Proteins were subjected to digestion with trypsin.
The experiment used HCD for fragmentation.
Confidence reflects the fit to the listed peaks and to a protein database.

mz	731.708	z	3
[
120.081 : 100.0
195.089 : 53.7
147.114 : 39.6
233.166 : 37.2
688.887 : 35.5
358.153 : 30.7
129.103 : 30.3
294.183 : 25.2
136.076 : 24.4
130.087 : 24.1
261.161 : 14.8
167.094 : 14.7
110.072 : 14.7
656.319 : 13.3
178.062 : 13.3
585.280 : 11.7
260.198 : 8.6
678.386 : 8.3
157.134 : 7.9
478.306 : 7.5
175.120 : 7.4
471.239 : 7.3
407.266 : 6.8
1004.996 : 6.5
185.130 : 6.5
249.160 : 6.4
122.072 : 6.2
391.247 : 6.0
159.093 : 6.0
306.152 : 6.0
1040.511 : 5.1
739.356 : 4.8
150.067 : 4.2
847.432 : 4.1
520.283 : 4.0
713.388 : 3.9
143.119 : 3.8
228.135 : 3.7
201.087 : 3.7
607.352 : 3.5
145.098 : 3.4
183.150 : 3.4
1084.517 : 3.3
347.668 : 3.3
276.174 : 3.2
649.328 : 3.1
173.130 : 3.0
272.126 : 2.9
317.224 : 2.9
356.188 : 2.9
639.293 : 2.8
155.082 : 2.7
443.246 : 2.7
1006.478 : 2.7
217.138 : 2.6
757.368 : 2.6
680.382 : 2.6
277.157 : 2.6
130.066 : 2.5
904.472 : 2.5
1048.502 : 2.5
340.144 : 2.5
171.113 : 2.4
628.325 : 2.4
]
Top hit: IASDLSDDPPRPLIMWNPR
Confidence in the match: 90%
Close rivals: -
Formula: C97H153N27O29S | Share of listed intensity explained: 11% | Bonds covered: 4 of 18 | Order not shown by the fragments: I1-A2, S3-L5, S6-D8, P9-P18
Peak annotations: 157.134 a2; 159.093 immonium W; 175.120 y1; 185.130 b2; 688.887 y11++; 847.432 y14++; 1004.996 y17++